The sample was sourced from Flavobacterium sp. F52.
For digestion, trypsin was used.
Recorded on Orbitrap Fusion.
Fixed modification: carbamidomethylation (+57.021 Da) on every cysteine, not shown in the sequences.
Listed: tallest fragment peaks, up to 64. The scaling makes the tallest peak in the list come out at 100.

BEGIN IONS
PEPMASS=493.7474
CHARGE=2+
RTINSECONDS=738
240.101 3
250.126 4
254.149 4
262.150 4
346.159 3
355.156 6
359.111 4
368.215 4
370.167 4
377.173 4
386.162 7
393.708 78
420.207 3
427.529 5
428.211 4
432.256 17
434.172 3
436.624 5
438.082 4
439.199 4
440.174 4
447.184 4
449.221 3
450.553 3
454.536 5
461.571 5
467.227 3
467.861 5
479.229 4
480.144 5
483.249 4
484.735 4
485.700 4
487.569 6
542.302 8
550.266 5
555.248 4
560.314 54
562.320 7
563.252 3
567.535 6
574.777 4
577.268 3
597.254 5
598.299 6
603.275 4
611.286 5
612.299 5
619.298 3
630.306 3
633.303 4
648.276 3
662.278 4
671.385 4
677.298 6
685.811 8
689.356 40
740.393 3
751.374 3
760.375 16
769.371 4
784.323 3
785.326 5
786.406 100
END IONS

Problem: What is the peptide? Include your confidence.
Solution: AEPEQGISR
Confidence: 0.99

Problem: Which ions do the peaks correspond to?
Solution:
  262.150 y2
  432.256 y4
  560.314 y5
  689.356 y6
  786.406 y7
  393.708 y7^2+
  542.302 y5-18
  449.221 y8-18^2+
  428.211 internal-EQGI
  612.299 internal-PEQGIS

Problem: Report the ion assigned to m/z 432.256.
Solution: The signal at m/z 432.256 is annotated y4: the last 4 residues (GISR), charge 1+.